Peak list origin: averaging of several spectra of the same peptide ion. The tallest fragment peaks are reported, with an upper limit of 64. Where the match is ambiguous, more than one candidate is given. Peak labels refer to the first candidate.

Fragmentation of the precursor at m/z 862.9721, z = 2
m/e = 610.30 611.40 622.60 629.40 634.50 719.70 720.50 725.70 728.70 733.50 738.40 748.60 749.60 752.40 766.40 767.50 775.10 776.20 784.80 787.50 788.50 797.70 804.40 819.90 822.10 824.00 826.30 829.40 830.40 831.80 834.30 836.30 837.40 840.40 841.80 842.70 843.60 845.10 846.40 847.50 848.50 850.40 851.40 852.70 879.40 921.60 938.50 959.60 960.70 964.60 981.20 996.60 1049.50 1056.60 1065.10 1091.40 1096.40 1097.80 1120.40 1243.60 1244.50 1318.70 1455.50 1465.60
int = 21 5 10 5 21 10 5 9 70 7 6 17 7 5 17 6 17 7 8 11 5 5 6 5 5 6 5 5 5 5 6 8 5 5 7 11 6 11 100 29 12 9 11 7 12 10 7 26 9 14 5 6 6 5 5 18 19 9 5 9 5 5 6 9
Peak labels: 634.50: y(5), 846.40: y(7), 959.60: y(8), 1096.40: y(9), 1243.60: y(10), 622.60: y(10)++, 728.70: y(12)++, 629.40: b(6), 766.40: b(7), 879.40: b(8), 1091.40: b(10), 1318.70: b(12), 1465.60: b(13), 829.40: y(7)-NH3, 851.40: a(8), 767.50: b(7) iso1, 847.50: y(7) iso1, 960.70: y(8) iso1, 1244.50: y(10) iso1
Possible sequences:
* VGLPDFHIPDNLFLK | 99%
Modifications: none | Calculated mass: 1723.9297 Da | Bonds covered: 8 of 14 | Source protein: Apolipoprotein B-100 (Apob, Q7TMA5) | Position in protein: 1234-1248 | Residues whose order the peaks leave open: V1-L3, P4-D5, P9-D10, N11-L12, L14-K15

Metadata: Derived from Rattus norvegicus. Spectra were acquired by CID fragmentation. MS2 resolution: low (0.5 m/z tolerance).